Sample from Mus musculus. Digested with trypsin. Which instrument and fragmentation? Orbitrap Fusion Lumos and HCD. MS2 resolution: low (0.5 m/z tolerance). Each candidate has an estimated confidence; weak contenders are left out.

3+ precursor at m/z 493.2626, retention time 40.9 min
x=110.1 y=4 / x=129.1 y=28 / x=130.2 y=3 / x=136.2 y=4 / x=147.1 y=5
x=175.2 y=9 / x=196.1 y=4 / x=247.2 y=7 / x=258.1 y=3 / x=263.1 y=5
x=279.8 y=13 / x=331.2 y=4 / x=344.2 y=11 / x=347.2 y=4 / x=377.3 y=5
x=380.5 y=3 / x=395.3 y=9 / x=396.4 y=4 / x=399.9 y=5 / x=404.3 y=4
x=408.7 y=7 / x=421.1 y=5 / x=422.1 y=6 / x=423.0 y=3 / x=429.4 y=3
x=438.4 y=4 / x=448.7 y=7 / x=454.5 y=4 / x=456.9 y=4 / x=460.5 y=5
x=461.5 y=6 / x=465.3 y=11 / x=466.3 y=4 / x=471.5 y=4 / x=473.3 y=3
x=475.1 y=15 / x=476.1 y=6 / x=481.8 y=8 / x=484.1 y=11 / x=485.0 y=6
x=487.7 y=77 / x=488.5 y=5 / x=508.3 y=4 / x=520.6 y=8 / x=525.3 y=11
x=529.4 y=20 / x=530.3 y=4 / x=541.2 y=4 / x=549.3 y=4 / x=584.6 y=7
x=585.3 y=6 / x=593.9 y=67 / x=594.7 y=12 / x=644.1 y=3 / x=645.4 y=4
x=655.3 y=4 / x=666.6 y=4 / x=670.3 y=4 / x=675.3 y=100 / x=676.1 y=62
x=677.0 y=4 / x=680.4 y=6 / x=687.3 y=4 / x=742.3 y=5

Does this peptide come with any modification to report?
None.

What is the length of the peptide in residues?
Its length is 12 residues.

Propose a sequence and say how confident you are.
KYEQIEEGAVRR - almost certain, 99%

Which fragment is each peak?
m/z 175.2: y1
m/z 331.2: y2
m/z 279.8: y5++
m/z 344.2: y6++
m/z 465.3: y8++
m/z 529.4: y9++
m/z 593.9: y10++
m/z 675.3: y11++
m/z 421.1: b3
m/z 549.3: b4
m/z 525.3: b9++
m/z 136.2: imm(Y)

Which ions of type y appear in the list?
y1, y2, y5, y6, y8, y9, y10 and y11.

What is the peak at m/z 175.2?
m/z 175.2 is labelled y1, which refers to the last residue (R), charge 1+.

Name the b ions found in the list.
b3, b4 and b9.

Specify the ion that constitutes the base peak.
The ion observed at m/z 675.3 is y11++. It represents the last 11 residues (YEQIEEGAVRR), charge 2+.